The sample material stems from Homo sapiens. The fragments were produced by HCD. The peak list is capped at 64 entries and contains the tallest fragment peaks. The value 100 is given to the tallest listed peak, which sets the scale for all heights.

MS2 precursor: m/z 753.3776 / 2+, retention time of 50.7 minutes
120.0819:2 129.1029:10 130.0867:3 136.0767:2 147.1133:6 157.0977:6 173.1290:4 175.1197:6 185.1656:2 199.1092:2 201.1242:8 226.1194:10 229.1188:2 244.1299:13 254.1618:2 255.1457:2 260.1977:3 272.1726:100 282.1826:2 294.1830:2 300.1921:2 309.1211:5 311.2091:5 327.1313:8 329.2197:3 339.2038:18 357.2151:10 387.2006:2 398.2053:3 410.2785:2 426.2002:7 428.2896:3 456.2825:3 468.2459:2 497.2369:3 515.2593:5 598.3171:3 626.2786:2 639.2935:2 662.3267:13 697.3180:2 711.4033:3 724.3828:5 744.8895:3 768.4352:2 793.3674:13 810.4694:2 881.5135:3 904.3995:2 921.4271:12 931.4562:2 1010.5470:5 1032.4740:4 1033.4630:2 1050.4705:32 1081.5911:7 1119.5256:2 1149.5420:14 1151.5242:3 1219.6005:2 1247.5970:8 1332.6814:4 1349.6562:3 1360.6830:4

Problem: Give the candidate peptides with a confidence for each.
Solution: GVSLVEQMFQDPR
Confidence: 99%
Alternatives: none

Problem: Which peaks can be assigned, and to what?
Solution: imm(F) = 120.0819, a2 = 129.1029, b2 = 157.0977, int. SL-CO = 173.1290, y1 = 175.1197, int. SL = 201.1242, b3-H2O = 226.1194, int. VE = 229.1188, b3 = 244.1299, y2-H2O = 254.1618, y2-NH3 = 255.1457, y2 = 272.1726, int. VSL-H2O = 282.1826, int. VSL = 300.1921, a4 = 329.2197, b4-H2O = 339.2038, b4 = 357.2151, y3 = 387.2006, a5 = 428.2896, b5 = 456.2825, y4 = 515.2593, y5 = 662.3267, y6 = 793.3674, y7-NH3 = 904.3995, y7 = 921.4271, y8 = 1050.4705, y9 = 1149.5420, y11 = 1349.6562

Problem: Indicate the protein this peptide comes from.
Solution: Histidine--tRNA ligase, mitochondrial (HARS2, P49590), residues 277 to 289.

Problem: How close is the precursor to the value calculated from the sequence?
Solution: The expected m/z is 753.3745, making the error +4.1 ppm.

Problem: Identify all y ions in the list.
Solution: y1, y2, y3, y4, y5, y6, y7, y8, y9 and y11.

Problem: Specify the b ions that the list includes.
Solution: b2, b3, b4 and b5.